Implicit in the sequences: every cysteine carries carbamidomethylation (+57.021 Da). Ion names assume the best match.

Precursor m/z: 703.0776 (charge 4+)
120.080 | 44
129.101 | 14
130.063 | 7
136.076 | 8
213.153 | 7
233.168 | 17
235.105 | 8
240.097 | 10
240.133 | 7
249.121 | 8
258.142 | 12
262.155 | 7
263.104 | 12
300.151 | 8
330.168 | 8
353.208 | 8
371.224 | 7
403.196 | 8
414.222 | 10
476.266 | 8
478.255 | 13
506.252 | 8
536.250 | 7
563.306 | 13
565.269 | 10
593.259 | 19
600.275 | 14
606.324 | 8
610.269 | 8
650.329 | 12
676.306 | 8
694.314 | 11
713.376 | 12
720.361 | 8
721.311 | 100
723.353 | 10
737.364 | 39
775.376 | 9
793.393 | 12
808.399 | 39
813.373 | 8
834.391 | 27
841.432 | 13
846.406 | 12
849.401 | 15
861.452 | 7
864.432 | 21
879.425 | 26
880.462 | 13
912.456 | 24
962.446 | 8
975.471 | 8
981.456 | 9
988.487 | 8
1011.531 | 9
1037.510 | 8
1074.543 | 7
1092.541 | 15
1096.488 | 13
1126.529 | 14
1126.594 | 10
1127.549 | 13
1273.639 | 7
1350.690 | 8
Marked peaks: 721.311 -> y14^2+, 120.080 -> immonium F, 808.399 -> y8, 737.364 -> y7, 879.425 -> y9, 864.432 -> b7, 1092.541 -> b9, 129.101 -> y1-H2O, 563.306 -> y5, 846.406 -> b7-H2O, 258.142 -> b2, 793.393 -> b6, 650.329 -> y6, 694.314 -> b5, 775.376 -> b6-H2O, 136.076 -> immonium Y, 676.306 -> b5-H2O, 300.151 -> ALD internal, 476.266 -> y4, 813.373 -> b13^2+, 1037.510 -> y11, 240.133 -> b2-H2O, 371.224 -> b3, 536.250 -> LCYV internal, 1074.543 -> b9-H2O
Potential peptides:
1. EKLCYVALDFEQEM(+15.99)GTAASSSSLEK (0.95)
Formula: C119H189N29O45S2
Monoisotopic mass: 2808.2834 Da
Precursor mass error: -0.7 ppm
Backbone bonds with an ion: 15 of 24
Observed mass: 2808.281 Da

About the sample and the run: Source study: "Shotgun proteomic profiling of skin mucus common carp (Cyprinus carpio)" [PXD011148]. Species of origin: Cyprinus carpio. The sample: material: skin mucus; treatment: non-exposed control; group: non-exposed control. The proteins had been digested by trypsin. The measurements were made on TripleTOF 5600.